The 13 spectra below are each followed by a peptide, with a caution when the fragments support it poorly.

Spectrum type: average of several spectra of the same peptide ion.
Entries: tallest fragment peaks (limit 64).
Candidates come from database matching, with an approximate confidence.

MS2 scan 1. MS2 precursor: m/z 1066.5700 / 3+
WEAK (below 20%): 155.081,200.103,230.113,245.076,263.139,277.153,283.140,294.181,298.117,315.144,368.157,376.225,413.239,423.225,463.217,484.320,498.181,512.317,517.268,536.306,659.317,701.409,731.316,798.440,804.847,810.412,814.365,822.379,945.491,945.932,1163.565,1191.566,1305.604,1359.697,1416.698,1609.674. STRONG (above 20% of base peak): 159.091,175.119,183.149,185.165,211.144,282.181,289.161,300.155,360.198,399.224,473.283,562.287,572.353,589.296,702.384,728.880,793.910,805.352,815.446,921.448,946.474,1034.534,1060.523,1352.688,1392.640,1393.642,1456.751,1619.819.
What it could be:
* HFGPTQVLHNIDLN(deam)IAQGEVVVIIGPSGSGK (45%)
* VSRDPDVVLLADKLFLPGVGTAQAAM(ox)DQVR (10%)
* HFGPTQVLHN(deam)IDLNIAQGEVVVIIGPSGSGK (5%)
Assignments, taking the likeliest candidate:
ion	m/z
y9-H2O²⁺	399.224
y7	589.296
y8	702.384
y9-NH3	798.440
y9	815.446
b19-H2O²⁺	1034.534
b12	1359.697

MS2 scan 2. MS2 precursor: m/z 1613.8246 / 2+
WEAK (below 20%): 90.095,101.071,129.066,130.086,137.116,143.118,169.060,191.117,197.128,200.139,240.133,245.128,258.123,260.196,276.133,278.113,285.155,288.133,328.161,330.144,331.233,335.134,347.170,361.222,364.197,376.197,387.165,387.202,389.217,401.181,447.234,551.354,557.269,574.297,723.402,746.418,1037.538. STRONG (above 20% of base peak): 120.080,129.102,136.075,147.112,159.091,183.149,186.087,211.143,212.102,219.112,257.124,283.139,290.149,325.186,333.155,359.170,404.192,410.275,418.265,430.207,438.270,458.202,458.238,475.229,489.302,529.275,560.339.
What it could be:
* GQFAAVPLNILGDKTTADYVDAGYWAASAIK (90%)
Explained intensity: 59% | Taxon: Escherichia coli
Assignments:
ion	m/z
Q immonium	101.071
F immonium	120.080
y1-H2O	129.102
y1-NH3	130.086
Y immonium	136.075
y1	147.112
W immonium	159.091
b2-NH3	169.060
b2	186.087
y2	260.196
FAA internal	290.149
PLN internal	325.186
y3	331.233
b3	333.155
QFA internal	347.170
a4	376.197
b4-NH3	387.165
FAAV internal	389.217
b4	404.192
y4	418.265
PLNI internal	438.270
a5	447.234
b5-NH3	458.202
b5	475.229
y5	489.302
PLNIL internal	551.354
b6-NH3	557.269
y6	560.339
b6	574.297
y7	746.418
y10	1037.538

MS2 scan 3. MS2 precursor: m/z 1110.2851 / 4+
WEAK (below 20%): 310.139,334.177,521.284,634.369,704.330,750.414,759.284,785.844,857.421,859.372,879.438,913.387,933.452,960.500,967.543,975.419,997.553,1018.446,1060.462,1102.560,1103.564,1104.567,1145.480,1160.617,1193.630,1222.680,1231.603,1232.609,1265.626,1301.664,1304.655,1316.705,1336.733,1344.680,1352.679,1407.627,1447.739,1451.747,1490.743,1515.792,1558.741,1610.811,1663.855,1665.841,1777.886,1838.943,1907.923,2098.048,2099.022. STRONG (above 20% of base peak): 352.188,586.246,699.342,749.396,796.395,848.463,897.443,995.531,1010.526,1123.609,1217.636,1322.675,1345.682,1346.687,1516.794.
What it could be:
* HLAGAAIDVFPTEPATN(deam)SDPFTSPLC(cam)EFDNVLLTPHIGGSTQ (85%)
Explained intensity: 51% | Taxon: Escherichia coli
Assignments:
ion	m/z
b6	521.284
b7	634.369
y7	699.342
b8	749.396
y8	796.395
b9	848.463
y9-H2O	879.438
y9	897.443
a10	967.543
b10	995.531
y10	1010.526
y11	1123.609
b12	1193.630
y12	1222.680
y23²⁺	1265.626
b13-H2O	1304.655
b13	1322.675
y13	1336.733
y14	1451.747
y29²⁺	1558.741
y19	2098.048
y19+i	2099.022

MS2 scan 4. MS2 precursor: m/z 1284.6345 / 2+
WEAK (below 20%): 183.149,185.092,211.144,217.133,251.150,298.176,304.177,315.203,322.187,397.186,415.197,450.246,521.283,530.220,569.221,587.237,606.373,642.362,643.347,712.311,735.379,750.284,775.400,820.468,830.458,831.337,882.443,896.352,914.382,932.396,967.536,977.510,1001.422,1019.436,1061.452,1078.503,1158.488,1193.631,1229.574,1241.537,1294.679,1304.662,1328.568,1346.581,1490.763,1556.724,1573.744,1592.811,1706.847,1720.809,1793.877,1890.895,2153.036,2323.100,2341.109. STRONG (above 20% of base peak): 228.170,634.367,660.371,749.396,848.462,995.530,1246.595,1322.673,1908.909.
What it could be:
* HLAGAAIDVFPTEPATNSDPFTSPL (90%)
Explained intensity: 62% | Taxon: Escherichia coli
Assignments:
ion	m/z
SP internal	185.092
y2-H2O	211.144
b2	251.150
y3-H2O	298.176
b3-H2O	304.177
b3	322.187
b5	450.246
b6	521.283
a7	606.373
b7	634.367
y6-H2O	643.347
b8	749.396
a9	820.468
b9-H2O	830.458
b9	848.462
a10	967.536
b10	995.530
y10	1078.503
b12	1193.631
y12-NH3	1229.574
y12	1246.595
a13	1294.679
b13-H2O	1304.662
b13	1322.673
b15	1490.763
y15-NH3	1556.724
y15	1573.744
y16	1720.809
b19-NH3	1890.895
b23-NH3	2323.100

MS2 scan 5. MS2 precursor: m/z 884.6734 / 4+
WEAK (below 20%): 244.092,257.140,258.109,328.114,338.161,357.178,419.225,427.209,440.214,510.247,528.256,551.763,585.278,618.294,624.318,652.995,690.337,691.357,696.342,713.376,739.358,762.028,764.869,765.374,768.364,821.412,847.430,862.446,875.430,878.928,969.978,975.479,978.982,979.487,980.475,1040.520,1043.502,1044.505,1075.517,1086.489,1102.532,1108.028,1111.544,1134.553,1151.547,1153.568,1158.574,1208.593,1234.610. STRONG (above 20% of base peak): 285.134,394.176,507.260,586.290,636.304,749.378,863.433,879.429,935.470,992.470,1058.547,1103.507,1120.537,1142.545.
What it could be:
* HFAATGKPLFSSHM(ox)IDLSEESLQEN(deam)IEIC(cam)SK (80%)
* HFAATGKPLFSSHM(ox)IDLSEESLQ(deam)ENIEIC(cam)SK (15%)
Positional isomers that this scan does not fully resolve.
Taxon: Escherichia coli
Assignments, taking the likeliest candidate:
ion	m/z
a2	257.140
QE internal	258.109
b2	285.134
b3-H2O	338.161
y3	394.176
b4	427.209
y4	507.260
b14³⁺	510.247
b5	528.256
b6	585.278
b16³⁺	586.290
y5-H2O	618.294
y5	636.304
b18³⁺	652.995
b13²⁺	691.357
b7-NH3	696.342
b7	713.376
y6	749.378
b14²⁺	764.869
b14²⁺+i	765.374
b15²⁺	821.412
b16²⁺	878.928
b16²⁺+i	879.429
b17²⁺	935.470
b18-H2O²⁺	969.978
b18²⁺	978.982
b18²⁺+i	979.487
b19²⁺	1043.502
y9-H2O	1103.507
b20²⁺	1108.028
b21-H2O²⁺	1142.545
b21²⁺	1151.547
y10	1234.610

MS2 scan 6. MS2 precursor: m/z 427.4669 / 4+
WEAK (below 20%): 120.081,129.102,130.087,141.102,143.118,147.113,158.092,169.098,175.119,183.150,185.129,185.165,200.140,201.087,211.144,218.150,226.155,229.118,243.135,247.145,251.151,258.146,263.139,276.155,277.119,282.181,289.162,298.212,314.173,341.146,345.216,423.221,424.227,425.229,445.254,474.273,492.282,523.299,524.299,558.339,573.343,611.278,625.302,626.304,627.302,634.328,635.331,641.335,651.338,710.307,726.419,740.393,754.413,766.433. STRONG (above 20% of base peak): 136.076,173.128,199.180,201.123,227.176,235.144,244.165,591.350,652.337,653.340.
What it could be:
* HLGADTDVPAGDIGVGGR (90%)
Explained intensity: 6% | Taxon: Escherichia coli
Assignments:
ion	m/z
y1-NH3	158.092
y1	175.119
b2	251.151
y3	289.162
y5	445.254
y6	558.339
b7	710.307

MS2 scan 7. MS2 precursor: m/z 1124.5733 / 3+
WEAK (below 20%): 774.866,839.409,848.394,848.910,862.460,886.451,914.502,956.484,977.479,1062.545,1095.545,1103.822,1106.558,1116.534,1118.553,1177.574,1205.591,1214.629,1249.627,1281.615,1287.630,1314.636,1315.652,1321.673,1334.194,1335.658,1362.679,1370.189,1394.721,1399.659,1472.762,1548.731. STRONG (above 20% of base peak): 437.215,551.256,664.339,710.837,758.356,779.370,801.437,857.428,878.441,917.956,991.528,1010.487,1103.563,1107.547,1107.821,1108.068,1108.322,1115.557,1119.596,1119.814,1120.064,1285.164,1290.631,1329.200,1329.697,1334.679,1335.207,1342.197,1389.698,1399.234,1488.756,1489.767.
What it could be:
* GNEQFINAAKIITHPNFNGNTLDNDIM(ox)LIK (90%)
Explained intensity: 15%
Assignments:
ion	m/z
y7	862.460
y16²⁺	917.956
y8	977.479
p-H2O³⁺	1118.553
y21-NH3²⁺	1205.591
y22²⁺	1249.627
y23²⁺	1285.164
y11-H2O	1287.630
y24²⁺	1342.197
y12	1362.679
b25²⁺	1370.189
y25-H2O²⁺	1389.698

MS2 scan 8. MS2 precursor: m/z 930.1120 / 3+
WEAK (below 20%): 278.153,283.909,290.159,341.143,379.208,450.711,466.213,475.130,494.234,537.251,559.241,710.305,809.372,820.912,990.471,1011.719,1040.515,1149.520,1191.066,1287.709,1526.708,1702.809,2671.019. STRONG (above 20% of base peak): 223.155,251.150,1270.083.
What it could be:
* HLGADTDVPAGDIGVGGREVGFMAGMMK (90%)
Explained intensity: 72% | Taxon: Escherichia coli
Assignments:
ion	m/z
a2	223.155
b2	251.150
y2	278.153
b3-H2O	290.159
PAGD internal	341.143
b4	379.208
y4	466.213
b5	494.234
y5	537.251
b7	710.305
b8	809.372
y20²⁺	990.471
b12	1149.520
y15	1526.708

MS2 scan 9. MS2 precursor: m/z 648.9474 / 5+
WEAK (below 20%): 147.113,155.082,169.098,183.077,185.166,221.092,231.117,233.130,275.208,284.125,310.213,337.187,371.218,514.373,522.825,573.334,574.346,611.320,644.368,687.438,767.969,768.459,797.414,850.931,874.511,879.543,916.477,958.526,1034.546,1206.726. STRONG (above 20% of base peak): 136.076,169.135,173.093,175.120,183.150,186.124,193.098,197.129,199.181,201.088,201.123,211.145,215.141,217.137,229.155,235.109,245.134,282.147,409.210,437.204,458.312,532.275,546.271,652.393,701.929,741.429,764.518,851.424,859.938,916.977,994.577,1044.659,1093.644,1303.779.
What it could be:
* GYLSPYFIN(deam)KPETGAVELESPFILLADKK (60%)
Assignments:
ion	m/z
Y immonium	136.076
y1	147.113
a2	193.098
b2	221.092
y2	275.208
y9²⁺	522.825
y5	574.346
y6	687.438
y9	1044.659

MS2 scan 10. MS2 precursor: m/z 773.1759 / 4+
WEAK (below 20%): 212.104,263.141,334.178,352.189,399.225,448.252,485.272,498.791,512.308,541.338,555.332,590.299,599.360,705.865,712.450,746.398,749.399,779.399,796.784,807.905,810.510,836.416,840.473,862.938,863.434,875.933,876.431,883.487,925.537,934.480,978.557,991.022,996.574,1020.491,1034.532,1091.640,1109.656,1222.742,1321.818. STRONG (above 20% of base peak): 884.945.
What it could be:
* GVEILKGLDAILVPGGFGYRGVEGMITTAR (99%)
Explained intensity: 86% | Taxon: Escherichia coli
Assignments:
ion	m/z
PGG internal	212.104
b4	399.225
y4	448.252
b10²⁺	498.791
b5	512.308
b11²⁺	555.332
y17³⁺	590.299
y13²⁺	705.865
y7	749.399
y14²⁺	779.399
y15²⁺	807.905
b8	810.510
y16²⁺	836.416
y17-H2O²⁺	875.933
y17-NH3²⁺	876.431
y17²⁺	884.945
b9	925.537
y18²⁺	934.480
y19²⁺	991.022
b10	996.574
y10	1034.532
b11-H2O	1091.640
b11	1109.656
b12	1222.742
b13	1321.818

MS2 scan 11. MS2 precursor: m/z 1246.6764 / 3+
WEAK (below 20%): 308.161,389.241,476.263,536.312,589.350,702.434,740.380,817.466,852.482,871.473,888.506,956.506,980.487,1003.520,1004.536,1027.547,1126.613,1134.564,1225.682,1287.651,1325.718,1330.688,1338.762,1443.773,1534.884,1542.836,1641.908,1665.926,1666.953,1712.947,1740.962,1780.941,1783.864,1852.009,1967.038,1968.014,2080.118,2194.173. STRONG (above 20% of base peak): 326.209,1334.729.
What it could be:
* HGPLALIDADMPVIVVAPNNELLEKLKSN(deam)IEEVR (35%)
* HGPLALIDADMPVIVVAPNN(deam)ELLEKLKSNIEEVR (30%)
* HGPLALIDADMPVIVVAPN(deam)NELLEKLKSNIEEVR (25%)
Positional isomers that this scan does not fully resolve.
Taxon: Escherichia coli
Assignments, taking the likeliest candidate:
ion	m/z
b5	476.263
b6	589.350
b7	702.434
b8	817.466
b9	888.506
y16-NH3²⁺	956.506
b10	1003.520
y17-H2O²⁺	1004.536
b11	1134.564
b25²⁺	1325.718
b13	1330.688
b14	1443.773
b15	1542.836
b16	1641.908
b17	1712.947
y18-NH3	2080.118

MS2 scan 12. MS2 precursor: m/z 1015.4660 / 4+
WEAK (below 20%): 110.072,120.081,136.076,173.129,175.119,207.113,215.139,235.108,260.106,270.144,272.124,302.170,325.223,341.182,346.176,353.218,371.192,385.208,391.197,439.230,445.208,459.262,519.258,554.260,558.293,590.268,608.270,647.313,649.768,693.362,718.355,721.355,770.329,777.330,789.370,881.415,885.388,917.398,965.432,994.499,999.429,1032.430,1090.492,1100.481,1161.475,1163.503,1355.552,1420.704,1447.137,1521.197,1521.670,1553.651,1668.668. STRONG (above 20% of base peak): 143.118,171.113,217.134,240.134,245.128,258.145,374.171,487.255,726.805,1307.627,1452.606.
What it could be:
* GISITTSVMQFPYHDC(cam)LVN(deam)LLDTPGHEDFSEDTYR (90%)
Explained intensity: 39% | Taxon: Escherichia coli
Assignments:
ion	m/z
H immonium	110.072
F immonium	120.081
Y immonium	136.076
a2	143.118
b2	171.113
y1	175.119
b3-H2O	240.134
b3	258.145
SIT internal	302.170
b4-H2O	353.218
y3	439.230
y4	554.260
y10²⁺	649.768
y12²⁺	726.805
y6	770.329
y13²⁺	777.330
y7	917.398
y24³⁺	965.432
y8	1032.430
y9	1161.475
y11	1355.552
y12	1452.606
y13	1553.651
y14	1668.668

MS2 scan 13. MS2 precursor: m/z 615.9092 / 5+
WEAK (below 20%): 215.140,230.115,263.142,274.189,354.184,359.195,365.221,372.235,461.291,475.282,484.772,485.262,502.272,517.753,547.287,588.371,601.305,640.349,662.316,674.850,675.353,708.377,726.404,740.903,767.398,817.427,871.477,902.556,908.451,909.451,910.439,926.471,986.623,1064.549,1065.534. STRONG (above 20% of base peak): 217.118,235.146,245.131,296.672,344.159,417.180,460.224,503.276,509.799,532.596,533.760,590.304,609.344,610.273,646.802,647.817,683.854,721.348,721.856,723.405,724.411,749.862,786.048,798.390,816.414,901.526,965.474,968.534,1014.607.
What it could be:
* GLGHTGGTLDKLESIPGFDIFPDDN(deam)RFR (60%)
Assignments:
ion	m/z
b13²⁺	640.349
b14-H2O²⁺	674.850
b14-NH3²⁺	675.353
b14²⁺	683.854
y5	708.377
y11²⁺	721.856
b17²⁺	817.427
b10	909.451

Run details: The biological material was derived from Escherichia coli. Fragmentation method: HCD.